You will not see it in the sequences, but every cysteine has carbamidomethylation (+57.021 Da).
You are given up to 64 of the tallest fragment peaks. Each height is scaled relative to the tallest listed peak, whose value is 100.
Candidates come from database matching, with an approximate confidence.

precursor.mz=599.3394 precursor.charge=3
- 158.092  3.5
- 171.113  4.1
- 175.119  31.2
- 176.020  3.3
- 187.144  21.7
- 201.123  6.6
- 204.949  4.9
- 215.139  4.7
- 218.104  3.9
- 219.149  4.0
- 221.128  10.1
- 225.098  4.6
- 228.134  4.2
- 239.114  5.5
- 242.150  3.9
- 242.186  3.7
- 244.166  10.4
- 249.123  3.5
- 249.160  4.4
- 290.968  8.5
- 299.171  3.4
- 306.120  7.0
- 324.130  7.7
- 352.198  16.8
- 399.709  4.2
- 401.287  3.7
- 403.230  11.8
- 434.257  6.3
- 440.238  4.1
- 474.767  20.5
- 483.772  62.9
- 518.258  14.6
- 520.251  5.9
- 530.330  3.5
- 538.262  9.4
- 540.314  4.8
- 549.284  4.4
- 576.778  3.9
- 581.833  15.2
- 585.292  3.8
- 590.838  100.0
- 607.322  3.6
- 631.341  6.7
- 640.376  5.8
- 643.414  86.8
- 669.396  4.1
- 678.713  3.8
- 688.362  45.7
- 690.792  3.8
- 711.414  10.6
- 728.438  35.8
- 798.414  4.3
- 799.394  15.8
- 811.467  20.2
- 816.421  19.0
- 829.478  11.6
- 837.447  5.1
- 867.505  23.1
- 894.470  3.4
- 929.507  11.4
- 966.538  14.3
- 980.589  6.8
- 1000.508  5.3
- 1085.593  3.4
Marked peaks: 158.092 y1-17 | 175.119 y1 | 242.186 b2 | 299.171 int. AAK(+27.99) | 399.709 y7-18^2 | 403.230 y3 | 434.257 b8^2 | 518.258 y4 | 631.341 y5 | 640.376 b6 | 688.362 y6 | 711.414 b7 | 798.414 y7-18 | 799.394 y7-17 | 816.421 y7 | 867.505 b8 | 929.507 y8 | 980.589 b9 | 1085.593 y9
Candidates:
1) KIAQQAAK(+27.99)LQGIDLDR 0.90
PTMs: formylation on K8 | Chemical formula: C77H134N24O25 | Calculated mass: 1794.9952 Da | Bond coverage: 10 of 15 | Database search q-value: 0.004 | Protein: DNA repair protein RAD50 (RAD50, Q92878) | Residues: 808-823 | Organism: Homo sapiens | Order taken from the database: K1-I2, A3-A6, L14-D15

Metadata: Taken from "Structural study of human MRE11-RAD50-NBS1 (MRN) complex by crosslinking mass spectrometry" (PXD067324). Sample source (organism): Homo sapiens. Recorded for this sample: material: purified recombinant MRN complex with ATM and DNA; strain: Expi293F (expression host); treatment: BS3 crosslinking with 80 bp dsDNA, ATP and ATM; extract: in-gel trypsin digest. Digested with trypsin. Data acquired on Orbitrap Exploris 480. Fragments with a clear isotope pattern were recalculated as singly charged ions.